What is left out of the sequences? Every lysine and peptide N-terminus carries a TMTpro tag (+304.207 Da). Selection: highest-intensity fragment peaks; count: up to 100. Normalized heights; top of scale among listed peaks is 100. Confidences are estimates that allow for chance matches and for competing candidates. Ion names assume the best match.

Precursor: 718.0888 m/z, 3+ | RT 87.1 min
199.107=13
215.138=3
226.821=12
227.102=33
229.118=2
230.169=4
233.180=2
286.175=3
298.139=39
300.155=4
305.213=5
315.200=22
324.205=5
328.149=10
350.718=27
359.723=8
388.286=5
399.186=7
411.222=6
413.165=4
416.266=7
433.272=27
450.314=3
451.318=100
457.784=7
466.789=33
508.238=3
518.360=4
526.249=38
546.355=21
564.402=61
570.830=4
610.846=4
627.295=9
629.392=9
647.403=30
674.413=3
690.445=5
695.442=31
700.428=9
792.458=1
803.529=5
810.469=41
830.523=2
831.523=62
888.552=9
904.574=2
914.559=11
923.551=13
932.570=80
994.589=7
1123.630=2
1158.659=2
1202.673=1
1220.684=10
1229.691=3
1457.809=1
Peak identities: 451.32: y(1) | 564.40: y(2) | 695.44: y(3) | 810.47: y(4) | 923.55: y(5) | 994.59: y(6) | 1123.63: y(7) | 1220.68: y(8) | 610.85: y(8)++ | 433.27: b(1) | 546.36: b(2) | 647.40: b(3) | 831.52: b(5) | 932.57: b(6) | 1158.66: b(8) | 1229.69: b(9) | 1457.81: b(11) | 792.46: y(4)-H2O | 1202.67: y(8)-H2O | 629.39: b(3)-H2O | 700.43: b(4)-H2O | 914.56: b(6)-H2O | 518.36: a(2) | 803.53: a(5) | 904.57: a(6) | 199.11: internal-TP | 215.14: internal-IT | 227.10: internal-PE | 229.12: internal-LD | 286.18: internal-ITA | 298.14: internal-PEA | 300.16: internal-ALD | 328.15: internal-TPE | 399.19: internal-TPEA | 411.22: internal-PEAL | 526.25: internal-PEALD | 305.21: whole tag
Peptide call: QITAITPEALDMLK
Assignment confidence: 99%
Theoretical neutral mass: 2151.2470 Da
Share of listed intensity explained: 80%
Bond coverage: 12 of 13
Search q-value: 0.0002
Neutral mass: 2151.245 Da
Order not fixed by the main ion series: A4-I5

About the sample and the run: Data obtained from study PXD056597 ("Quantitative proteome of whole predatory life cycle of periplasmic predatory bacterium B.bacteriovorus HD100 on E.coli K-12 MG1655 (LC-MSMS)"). Sampled organism(s): Bdellovibrio bacteriovorus HD100. The sample: strain: HD100 and K-12 MG1655; material: cell pellet; genotype: wild type; medium: Ca/HEPES buffer. The digest was prepared with trypsin. The mass spectrometer was Orbitrap Fusion Lumos.